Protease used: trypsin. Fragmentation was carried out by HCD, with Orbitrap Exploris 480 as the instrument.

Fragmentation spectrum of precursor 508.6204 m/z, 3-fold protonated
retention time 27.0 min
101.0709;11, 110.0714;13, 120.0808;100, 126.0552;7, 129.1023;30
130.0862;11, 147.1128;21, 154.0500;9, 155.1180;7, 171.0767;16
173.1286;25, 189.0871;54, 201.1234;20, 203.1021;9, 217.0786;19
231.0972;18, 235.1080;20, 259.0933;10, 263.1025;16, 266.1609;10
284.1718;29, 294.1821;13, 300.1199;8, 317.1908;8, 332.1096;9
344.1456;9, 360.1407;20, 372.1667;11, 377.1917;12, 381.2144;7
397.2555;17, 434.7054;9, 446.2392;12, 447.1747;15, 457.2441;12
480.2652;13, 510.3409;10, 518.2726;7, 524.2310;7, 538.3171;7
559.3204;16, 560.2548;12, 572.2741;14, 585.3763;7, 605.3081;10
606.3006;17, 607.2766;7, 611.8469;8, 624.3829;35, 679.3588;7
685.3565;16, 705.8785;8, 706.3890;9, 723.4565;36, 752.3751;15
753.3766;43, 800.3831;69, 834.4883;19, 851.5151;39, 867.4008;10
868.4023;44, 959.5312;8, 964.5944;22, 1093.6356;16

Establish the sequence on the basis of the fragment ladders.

With a charge of 3+, the precursor at m/z 508.6204 amounts to 1522.839 Da as a neutral molecule.

y ions: C-terminus first, starting mass water plus a proton (19.018):
y1 147.1128: +128.0950 = K
y2 284.1718: +137.0590 = H
y3 397.2555: +113.0837 = L/I
y4 510.3409: +113.0854 = L/I
y5 624.3829: +114.0420 = N
y6 723.4565: +99.0736 = V
y7 851.5151: +128.0586 = Q
y8 964.5944: +113.0793 = L/I
y9 1093.6356: +129.0412 = E
Last y -> MH+ (whole peptide): 430.21 = residues not identified by this step

b fragments, read from the N-terminus, starting with one proton (1.007):
b2 201.1234: +200.1161 = perhaps L/I + S, or T + V (order unknown)
b? 560.2548: +359.1314 = residues not identified by this step

Across the two ladders, b 201.1234 to the complement of y 1093.6356: 230.09 = perhaps E + T, or M + V (order unknown)

Partial sequence: [200.1161 Da][230.09 Da]ELQVNLLHK. Read L as L or I.

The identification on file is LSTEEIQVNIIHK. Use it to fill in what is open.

Gap 200.1161 -> LS (200.116)
Gap 230.09 -> TE (230.090)
Peptide mass: 1522.836 Da (calculated).

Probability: 0.99
Assigned peaks:
851.5151  y7
723.4565  y6
624.3829  y5
129.1023  y1-H2O
284.1718  y2
173.1286  a2
964.5944  y8
147.1128  y1
360.1407  internal-TEE
201.1234  b2
834.4883  y7-NH3
397.2555  y3
1093.6356  y9
447.1747  internal-STEE
110.0714  H immonium
560.2548  b5
101.0709  Q immonium
130.0862  y1-NH3
266.1609  y2-H2O
510.3409  y4
611.8469  y10++
705.8785  y12++
538.3171  y9-H2O++
Another precursor seems to contribute: FDFSHFSK, charge 2, m/z 507.73; its peaks: b2 263.1025, y3 381.2144, y4 518.2726, y5 605.3081, y6 752.3751, y7 867.4008